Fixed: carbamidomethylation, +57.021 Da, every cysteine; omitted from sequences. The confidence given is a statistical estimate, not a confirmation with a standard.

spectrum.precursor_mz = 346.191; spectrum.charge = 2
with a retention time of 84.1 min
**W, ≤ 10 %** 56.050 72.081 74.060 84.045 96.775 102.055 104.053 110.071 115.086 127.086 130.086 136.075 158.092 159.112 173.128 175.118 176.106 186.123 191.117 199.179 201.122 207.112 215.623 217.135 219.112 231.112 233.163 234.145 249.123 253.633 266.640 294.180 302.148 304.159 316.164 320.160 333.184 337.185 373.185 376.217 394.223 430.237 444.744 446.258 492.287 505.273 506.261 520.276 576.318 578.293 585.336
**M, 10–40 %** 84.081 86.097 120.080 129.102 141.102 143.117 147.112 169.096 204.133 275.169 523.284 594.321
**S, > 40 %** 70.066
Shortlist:
* PAFTAGK, confident
Calculated monoisotopic mass: 690.3701 Da
Specificity: one end was not made by the enzyme
Peak identities:
70.066 → imm(P)
141.102 → a2+
120.080 → imm(F)
594.321 → y6+
169.096 → b2+
523.284 → y5+
129.102 → y1-H2O+
84.081 → imm(K-NH3)
204.133 → y2+
147.112 → y1+
275.169 → y3+
376.217 → y4+
130.086 → y1-NH3+
74.060 → imm(T)
186.123 → y2-H2O+
506.261 → y5-NH3+
320.160 → internal-AFT
302.148 → internal-AFT-H2O
316.164 → b3+
505.273 → y5-H2O+
249.123 → internal-FT
337.185 → parent-H2O++
231.112 → internal-FT-H2O
219.112 → internal-AF
253.633 → y5-NH3++
191.117 → internal-AF-CO

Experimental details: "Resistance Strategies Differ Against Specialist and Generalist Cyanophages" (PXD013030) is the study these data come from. Sample conditions: organism: Synechococcus; treatment: cyanophage infection. Digestion was done with trypsin. The mass spectrometer used was Q Exactive, with HCD as the fragmentation method.